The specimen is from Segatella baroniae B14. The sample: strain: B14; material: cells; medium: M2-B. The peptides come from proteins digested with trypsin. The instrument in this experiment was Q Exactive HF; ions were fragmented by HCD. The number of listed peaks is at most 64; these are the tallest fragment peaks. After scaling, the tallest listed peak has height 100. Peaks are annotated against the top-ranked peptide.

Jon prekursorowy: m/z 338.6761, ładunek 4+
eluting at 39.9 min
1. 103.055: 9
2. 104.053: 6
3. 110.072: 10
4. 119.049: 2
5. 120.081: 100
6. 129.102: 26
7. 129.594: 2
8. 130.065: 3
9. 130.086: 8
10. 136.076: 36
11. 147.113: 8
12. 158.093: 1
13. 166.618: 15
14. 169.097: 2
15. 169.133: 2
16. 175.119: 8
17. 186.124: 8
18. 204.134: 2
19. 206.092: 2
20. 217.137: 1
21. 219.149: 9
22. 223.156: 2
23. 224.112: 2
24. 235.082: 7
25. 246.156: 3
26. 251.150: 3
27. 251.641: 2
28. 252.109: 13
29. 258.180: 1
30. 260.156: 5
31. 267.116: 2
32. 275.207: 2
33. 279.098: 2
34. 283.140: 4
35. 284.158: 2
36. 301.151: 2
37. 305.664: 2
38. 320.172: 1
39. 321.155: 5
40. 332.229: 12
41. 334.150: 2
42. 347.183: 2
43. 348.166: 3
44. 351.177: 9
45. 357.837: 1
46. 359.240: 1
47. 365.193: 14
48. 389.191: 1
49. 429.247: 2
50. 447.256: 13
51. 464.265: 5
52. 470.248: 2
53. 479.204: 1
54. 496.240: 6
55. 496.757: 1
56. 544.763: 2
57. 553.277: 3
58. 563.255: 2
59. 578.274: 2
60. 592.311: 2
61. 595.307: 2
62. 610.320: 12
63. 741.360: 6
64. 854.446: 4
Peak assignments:
y1 +K 147.11
y2 +K 275.21
y3 +G 332.23
y3++ 166.62
y4 +D 447.26
y5 +Y 610.32
y5++ 305.66
y6 +M 741.36
y7 +L 854.45
y9++ +NH 553.28
y1-H2O 129.10
y1-NH3 130.09
y2-NH3 258.18
y2-NH3++ 129.59
y4-H2O 429.25
y5-H2O 592.31
y9-NH3++ 544.76
a2 219.15
GK internal 186.12
HL-CO internal 223.16
NH-CO internal 224.11
HL internal 251.15
NH internal 252.11
YD internal 279.10
DGK internal 301.15
VNH internal 351.18
NHL internal 365.19
VNHL internal 464.27
M immonium 104.05
H immonium 110.07
F immonium 120.08
Y immonium 136.08
Best hit: FVNHLMYDGKK
Confidence: 99%
Mods: none; Molecular formula: C62H94N16O16S; Error: -0.1 ppm; Cleavages seen: 8 of 10; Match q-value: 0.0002; Protein: Small ribosomal subunit protein uS7 (rpsG, D8E064); Neutral mass: 1350.675 Da; Residues whose order the peaks leave open: F1-V2, N3-H4